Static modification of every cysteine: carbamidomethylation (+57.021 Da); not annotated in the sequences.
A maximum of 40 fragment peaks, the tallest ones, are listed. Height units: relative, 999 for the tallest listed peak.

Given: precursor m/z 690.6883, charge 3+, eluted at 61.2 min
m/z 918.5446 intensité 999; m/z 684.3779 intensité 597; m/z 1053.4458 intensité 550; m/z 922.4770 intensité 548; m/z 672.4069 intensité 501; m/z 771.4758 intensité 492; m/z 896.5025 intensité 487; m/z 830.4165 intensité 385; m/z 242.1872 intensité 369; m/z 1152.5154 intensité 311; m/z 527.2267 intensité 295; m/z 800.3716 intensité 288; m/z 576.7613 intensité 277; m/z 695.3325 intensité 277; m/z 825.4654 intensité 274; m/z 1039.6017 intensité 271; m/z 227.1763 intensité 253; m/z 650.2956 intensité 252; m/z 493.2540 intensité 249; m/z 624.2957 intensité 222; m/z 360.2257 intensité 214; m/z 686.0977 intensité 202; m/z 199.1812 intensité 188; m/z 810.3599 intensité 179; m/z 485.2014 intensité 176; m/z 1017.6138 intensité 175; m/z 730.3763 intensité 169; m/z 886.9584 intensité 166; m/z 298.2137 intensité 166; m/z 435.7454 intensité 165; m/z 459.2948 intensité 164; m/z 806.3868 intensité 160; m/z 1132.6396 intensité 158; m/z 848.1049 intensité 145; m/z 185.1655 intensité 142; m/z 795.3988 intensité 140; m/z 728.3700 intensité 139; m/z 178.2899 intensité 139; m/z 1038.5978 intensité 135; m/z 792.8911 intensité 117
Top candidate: HGGLQMADQDVFVNVVGGVK
Probability correct: 99%
Chemical formula: C90H144N26O28S
Monoisotopic mass: 2069.0364 Da
Bond coverage: 11 of 19
Taxon: Escherichia coli
Observed mass: 2069.043 Da
Order not shown by the fragments: H1-Q5, N14-V15, G17-K20
Assigned peaks: y4+ 360.2257 | y5+ 459.2948 | y7+ 672.4069 | y8+ 771.4758 | y9+ 918.5446 | y10+ 1017.6138 | y11+ 1132.6396 | b5+ 493.2540 | b6+ 624.2957 | b7+ 695.3325 | b8+ 810.3599 | b10+ 1053.4458 | b10++ 527.2267 | b11+ 1152.5154 | b11++ 576.7613 | b12++ 650.2956 | b15++ 806.3868

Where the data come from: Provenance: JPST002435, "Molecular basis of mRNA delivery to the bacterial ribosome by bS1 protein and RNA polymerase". Source species: Escherichia coli. Conditions of this sample: fraction: peptide SEC fraction 8. The sample was digested using trypsin. Instrument and fragmentation method: Orbitrap Fusion Lumos, HCD.